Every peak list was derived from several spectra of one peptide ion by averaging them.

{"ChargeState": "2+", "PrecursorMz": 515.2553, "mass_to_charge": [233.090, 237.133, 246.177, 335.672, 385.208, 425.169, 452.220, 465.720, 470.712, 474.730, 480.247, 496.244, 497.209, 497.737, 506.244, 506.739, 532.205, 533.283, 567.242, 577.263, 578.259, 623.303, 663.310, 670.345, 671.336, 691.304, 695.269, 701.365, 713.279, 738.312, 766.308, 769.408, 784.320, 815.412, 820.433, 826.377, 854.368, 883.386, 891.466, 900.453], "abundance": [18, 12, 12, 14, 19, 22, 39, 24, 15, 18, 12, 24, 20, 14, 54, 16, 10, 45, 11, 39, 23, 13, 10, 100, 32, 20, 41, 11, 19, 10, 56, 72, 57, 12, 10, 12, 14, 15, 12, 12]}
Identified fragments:
mz,ion
670.345,y6+
769.408,y7+
784.320,b7+
766.308,b7-H2O+
506.244,precursor-H2O++
533.283,y5+
695.269,b6-H2O+
425.169,internal-HSEA
497.209,b4+
385.208,y7++
713.279,b6+
233.090,a2+
506.739,precursor-NH3++
883.386,b8+
335.672,y6++
246.177,y2+
900.453,y8+
237.133,internal-VH
Ranking:
  EMVHSEAVK (confidence 99%)
Mods: none | Elemental formula: C43H72N12O15S

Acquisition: Sample species: Zea mays. Frag. method: CID.